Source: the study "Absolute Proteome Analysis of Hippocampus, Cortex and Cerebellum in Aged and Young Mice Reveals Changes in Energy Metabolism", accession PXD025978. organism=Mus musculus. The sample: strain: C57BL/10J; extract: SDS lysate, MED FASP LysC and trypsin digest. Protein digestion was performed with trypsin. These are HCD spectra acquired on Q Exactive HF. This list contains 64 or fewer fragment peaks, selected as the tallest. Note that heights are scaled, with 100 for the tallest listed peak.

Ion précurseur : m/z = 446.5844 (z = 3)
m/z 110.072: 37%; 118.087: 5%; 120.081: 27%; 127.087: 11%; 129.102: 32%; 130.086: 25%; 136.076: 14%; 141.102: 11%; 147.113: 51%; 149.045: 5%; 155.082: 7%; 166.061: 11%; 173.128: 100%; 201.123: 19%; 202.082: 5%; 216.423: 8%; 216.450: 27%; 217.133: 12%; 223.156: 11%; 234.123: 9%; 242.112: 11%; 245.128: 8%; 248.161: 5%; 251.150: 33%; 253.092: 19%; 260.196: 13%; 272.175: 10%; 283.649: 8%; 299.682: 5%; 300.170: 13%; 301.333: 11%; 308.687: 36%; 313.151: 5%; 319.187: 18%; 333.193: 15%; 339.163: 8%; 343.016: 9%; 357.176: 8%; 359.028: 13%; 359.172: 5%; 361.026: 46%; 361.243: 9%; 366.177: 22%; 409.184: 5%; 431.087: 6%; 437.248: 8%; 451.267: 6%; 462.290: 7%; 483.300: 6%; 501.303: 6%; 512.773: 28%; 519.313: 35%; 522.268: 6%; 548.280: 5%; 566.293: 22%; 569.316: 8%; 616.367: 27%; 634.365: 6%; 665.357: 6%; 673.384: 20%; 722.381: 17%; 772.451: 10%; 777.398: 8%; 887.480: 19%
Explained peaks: y1 at 147.113, y2 at 260.196, y3 at 361.243, y4 at 462.290, y5 at 519.313, y6 at 616.367, y6(2+) at 308.687, y7 at 673.384, y8 at 772.451, y9 at 887.480, y10(2+) at 512.773, y11(2+) at 569.316, b2 at 201.123, b4 at 451.267, b5 at 566.293, b5(2+) at 283.649, b6 at 665.357, b7 at 722.381, y1-H2O at 129.102, y1-NH3 at 130.086, y5-H2O at 501.303, y6-H2O(2+) at 299.682, y6-NH3(2+) at 300.170, b4-H2O(2+) at 217.133, b5-H2O at 548.280, a2 at 173.128, int(GP-CO) at 127.087, int(GP) at 155.082, int(LH-CO) at 223.156, int(LH) at 251.150, int(HD) at 253.092, int(GPGT) at 313.151, int(PGTT) at 357.176, int(LHD) at 366.177, int(HDVG) at 409.184, Imm-H at 110.072
Leading candidate: SLLHDVGPGTTIK 99%
Chemical formula: C59H100N16O19
Calculated monoisotopic mass: 1336.7351 Da
Bonds covered: 11 of 12
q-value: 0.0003
Observed mass: 1336.731 Da
Peptide ends: one end was not made by the enzyme
Order not fixed by the main ion series: S1-L2